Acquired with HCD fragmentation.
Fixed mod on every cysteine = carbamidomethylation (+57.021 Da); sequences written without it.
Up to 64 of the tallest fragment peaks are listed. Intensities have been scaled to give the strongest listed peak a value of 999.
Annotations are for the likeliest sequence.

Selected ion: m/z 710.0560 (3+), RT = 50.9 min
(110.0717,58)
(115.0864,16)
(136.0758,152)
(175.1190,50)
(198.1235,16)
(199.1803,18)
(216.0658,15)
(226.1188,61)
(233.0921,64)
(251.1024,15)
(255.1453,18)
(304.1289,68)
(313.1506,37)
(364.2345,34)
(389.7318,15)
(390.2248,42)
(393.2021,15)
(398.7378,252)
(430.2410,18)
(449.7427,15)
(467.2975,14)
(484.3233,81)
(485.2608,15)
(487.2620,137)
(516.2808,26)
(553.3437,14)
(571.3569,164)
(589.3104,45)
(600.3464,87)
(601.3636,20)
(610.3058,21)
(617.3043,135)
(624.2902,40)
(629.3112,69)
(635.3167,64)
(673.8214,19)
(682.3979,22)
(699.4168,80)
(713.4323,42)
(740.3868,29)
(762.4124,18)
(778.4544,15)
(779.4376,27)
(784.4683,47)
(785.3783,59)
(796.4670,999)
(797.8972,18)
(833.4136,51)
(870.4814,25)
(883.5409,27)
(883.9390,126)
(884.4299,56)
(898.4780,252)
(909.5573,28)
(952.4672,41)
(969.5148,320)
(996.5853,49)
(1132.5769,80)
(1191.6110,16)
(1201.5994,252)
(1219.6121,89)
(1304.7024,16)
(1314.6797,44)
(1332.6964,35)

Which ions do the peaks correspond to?
y1 175.1190 | y4 484.3233 | y5 571.3569 | y6 699.4168 | y7 796.4670 | y7 2+ 398.7378 | y8 909.5573 | y9 996.5853 | b6 617.3043 | b8 2+ 393.2021 | b9 898.4780 | b9 2+ 449.7427 | b10 969.5148 | b10 2+ 485.2608 | b11 1132.5769 | b12 1219.6121 | b12 2+ 610.3058 | b13 1332.6964 | y4-NH3 467.2975 | y5-H2O 553.3437 | y7-H2O 778.4544 | y7-NH3 779.4376 | y7-H2O 2+ 389.7318 | y7-NH3 2+ 390.2248 | b12-H2O 1201.5994 | b13-H2O 1314.6797 | a6 589.3104 | a9 870.4814 | a12 1191.6110 | a13 1304.7024 | internal PQ-CO 198.1235 | internal PQ 226.1188 | internal YS-H2O 233.0921 | internal YS 251.1024 | internal PQS 313.1506 | internal PALAY 516.2808 | H immonium 110.0717 | Y immonium 136.0758

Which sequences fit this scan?
(pyro)-QASPLHPALAYSLPQSPIVR
Match confidence: firm, 99%

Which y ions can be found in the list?
y1, y4, y5, y6, y7, y8 and y9.

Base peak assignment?
That peak, m/z 796.4670, is y7: the last 7 residues (PQSPIVR), charge 1+.

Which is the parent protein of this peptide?
Glycosylated lysosomal membrane protein (GLMP, Q8WWB7), residues 301 to 320.

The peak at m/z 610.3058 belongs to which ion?
The peak at m/z 610.3058 comes from b12 2+, that is, the first 12 residues (QASPLHPALAYS), charge 2+.